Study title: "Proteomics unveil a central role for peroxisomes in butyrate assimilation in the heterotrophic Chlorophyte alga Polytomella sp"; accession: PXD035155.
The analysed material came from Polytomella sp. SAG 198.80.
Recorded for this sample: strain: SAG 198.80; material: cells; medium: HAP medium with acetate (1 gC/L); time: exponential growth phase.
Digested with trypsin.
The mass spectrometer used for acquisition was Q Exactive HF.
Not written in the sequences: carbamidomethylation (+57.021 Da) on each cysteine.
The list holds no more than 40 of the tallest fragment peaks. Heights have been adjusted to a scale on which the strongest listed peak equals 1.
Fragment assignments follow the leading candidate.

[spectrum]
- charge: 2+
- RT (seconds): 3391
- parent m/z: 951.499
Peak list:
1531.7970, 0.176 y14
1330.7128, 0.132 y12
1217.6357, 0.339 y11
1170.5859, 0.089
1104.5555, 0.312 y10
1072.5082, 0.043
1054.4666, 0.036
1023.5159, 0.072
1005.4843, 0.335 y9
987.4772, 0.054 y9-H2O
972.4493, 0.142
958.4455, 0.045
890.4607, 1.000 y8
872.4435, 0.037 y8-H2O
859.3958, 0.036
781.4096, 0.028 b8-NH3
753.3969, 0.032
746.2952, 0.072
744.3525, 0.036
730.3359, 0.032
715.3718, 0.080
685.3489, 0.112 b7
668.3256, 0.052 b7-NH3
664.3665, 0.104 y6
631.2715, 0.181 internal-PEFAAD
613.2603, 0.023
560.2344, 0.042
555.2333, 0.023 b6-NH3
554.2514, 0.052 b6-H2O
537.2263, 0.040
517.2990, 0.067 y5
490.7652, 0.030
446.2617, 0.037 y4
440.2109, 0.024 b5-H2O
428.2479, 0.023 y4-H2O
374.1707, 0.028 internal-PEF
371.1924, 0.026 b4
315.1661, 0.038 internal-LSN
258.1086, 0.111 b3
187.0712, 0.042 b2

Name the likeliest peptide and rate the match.
- DAALSNLLVDPEFAADLK (high, 99%)

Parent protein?
phosphogluconate dehydrogenase (NADP(+)-dependent, decarboxylating) (PPAR00522_LOCUS3815, A0A6U0UI60, Polytomella parva), residues 87 to 104; the same sequence is also encoded elsewhere (other genes: 1).

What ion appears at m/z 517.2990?
Ion: y5. m/z: 517.2990. Corresponds to the last 5 residues (AADLK), charge 1+.

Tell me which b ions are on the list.
b2, b3, b4 and b7.